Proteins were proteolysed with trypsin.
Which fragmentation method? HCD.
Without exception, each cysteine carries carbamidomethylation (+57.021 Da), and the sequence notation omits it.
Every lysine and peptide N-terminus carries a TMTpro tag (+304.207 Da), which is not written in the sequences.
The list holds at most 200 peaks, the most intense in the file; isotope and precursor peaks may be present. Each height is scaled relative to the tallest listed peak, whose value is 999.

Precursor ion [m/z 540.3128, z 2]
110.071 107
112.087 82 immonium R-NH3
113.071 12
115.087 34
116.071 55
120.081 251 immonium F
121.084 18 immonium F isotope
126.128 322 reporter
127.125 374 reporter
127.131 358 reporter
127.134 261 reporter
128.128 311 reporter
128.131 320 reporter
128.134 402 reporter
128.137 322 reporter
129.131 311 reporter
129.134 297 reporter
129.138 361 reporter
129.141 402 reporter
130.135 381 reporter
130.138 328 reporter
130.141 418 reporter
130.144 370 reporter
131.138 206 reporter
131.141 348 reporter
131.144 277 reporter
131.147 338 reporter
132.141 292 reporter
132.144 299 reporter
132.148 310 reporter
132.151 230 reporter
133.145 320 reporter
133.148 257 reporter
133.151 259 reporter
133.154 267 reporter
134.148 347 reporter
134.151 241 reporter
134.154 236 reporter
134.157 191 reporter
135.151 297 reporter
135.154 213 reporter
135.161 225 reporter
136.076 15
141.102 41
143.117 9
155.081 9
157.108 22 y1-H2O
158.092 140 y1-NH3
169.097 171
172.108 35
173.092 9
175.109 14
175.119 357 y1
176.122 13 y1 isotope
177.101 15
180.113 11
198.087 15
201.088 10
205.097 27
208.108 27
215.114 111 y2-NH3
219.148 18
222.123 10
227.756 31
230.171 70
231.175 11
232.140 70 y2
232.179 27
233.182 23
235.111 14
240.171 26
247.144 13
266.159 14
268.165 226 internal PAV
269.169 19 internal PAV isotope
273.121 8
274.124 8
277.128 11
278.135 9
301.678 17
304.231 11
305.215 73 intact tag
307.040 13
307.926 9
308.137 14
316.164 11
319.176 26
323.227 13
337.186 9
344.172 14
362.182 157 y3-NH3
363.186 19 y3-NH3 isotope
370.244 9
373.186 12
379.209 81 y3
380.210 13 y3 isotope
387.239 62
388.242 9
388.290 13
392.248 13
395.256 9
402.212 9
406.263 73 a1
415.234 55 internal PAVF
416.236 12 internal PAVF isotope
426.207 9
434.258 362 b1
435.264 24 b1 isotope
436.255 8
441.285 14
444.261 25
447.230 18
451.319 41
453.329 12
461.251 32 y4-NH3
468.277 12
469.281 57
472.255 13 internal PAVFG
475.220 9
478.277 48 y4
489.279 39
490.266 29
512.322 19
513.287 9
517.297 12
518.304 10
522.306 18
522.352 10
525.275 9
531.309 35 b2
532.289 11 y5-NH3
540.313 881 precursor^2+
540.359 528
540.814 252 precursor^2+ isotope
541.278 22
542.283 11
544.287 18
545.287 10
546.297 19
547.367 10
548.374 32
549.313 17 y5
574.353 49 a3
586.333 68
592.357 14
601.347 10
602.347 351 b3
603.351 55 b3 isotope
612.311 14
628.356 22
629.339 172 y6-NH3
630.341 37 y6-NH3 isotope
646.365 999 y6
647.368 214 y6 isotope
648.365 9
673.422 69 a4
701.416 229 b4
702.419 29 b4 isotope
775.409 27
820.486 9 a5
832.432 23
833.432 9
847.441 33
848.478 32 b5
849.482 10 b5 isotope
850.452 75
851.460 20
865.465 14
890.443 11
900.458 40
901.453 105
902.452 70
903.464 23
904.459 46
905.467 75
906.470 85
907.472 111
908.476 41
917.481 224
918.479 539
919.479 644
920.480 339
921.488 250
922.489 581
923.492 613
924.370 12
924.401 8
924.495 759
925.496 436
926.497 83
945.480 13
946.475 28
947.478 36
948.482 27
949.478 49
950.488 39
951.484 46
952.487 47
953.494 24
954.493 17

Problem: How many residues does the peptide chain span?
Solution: It contains 7 residues.

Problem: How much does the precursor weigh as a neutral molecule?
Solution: From (m/z − 1.00728) × 2 we get 1078.611 Da.

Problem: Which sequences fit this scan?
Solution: EPAVFGR - 99%

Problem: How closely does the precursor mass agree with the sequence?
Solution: The theoretical m/z is 540.3121, which gives an error of +1.4 ppm.

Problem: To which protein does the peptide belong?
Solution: Kelch repeat and BTB domain-containing protein 11 (KBTBD11, O94819), residues 269 to 275.